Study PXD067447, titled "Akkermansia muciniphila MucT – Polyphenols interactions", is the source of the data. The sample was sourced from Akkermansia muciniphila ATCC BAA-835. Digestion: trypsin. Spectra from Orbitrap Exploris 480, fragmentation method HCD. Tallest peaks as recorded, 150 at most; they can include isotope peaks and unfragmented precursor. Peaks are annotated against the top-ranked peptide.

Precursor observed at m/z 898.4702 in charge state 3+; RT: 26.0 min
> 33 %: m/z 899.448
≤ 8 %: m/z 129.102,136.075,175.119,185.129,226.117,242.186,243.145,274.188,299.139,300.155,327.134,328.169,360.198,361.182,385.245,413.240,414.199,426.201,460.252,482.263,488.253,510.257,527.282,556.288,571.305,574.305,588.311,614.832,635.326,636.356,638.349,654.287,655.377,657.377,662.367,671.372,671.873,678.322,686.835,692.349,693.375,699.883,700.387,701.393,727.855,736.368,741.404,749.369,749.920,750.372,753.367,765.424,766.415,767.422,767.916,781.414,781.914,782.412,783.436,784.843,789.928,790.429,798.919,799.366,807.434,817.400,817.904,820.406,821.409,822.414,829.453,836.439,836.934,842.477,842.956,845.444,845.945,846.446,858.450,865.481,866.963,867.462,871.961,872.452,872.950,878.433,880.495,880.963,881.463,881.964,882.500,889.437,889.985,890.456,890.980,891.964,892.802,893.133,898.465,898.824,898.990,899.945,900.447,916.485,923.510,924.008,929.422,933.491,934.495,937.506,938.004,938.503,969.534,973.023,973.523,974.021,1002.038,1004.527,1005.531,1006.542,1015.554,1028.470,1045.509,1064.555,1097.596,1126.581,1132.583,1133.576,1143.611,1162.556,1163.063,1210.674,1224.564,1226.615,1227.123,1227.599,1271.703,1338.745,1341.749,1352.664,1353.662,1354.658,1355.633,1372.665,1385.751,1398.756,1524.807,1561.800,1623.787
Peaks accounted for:
136.075: imm(Y)
175.119: y1
242.186: b2
360.198: y3
488.253: y4
614.832: b10²⁺
635.326: y5
662.367: b11-H2O²⁺
671.372: b11²⁺
671.873: b11²⁺ 13C
692.349: y6
699.883: b12²⁺
700.387: b12²⁺ 13C
749.369: y7
750.372: y7 13C
781.414: b13²⁺
781.914: b13²⁺ 13C
782.412: b13²⁺ 13C2
820.406: y8
821.409: y8 13C
822.414: y8 13C2
836.439: b14-H2O²⁺
836.934: b14-H2O²⁺ 13C
845.444: b14²⁺
845.945: b14²⁺ 13C
846.446: b14²⁺ 13C2
871.961: b15-H2O²⁺
872.452: b15-NH3²⁺
872.950: b15-NH3²⁺ 13C
880.963: b15²⁺
881.463: b15²⁺ 13C
881.964: b15²⁺ 13C2
892.802: prec-NH3³⁺
893.133: prec-NH3³⁺ 13C
898.465: prec³⁺
933.491: y9
934.495: y9 13C
937.506: b16²⁺
938.004: b16²⁺ 13C
938.503: b16²⁺ 13C2
973.023: b17²⁺
973.523: b17²⁺ 13C
974.021: b17²⁺ 13C2
1004.527: y10
1005.531: y10 13C
1006.542: y10 13C2
1132.583: y11
1226.615: y22²⁺
1227.123: y22²⁺ 13C
1341.749: b11
1352.664: y13
1353.662: y13 13C
1398.756: b12
Peptide matches:
* LKKIDREEESLGYQAIAGGFQGQR, 0.99
Modifications: none
Chemical formula: C117H189N35O38
Precursor error: -1.7 ppm
Intensity explained: 21%
Source protein: L-fucose isomerase (fucI, B2UN39)
Organism: Akkermansia muciniphila
Observed mass: 2692.389 Da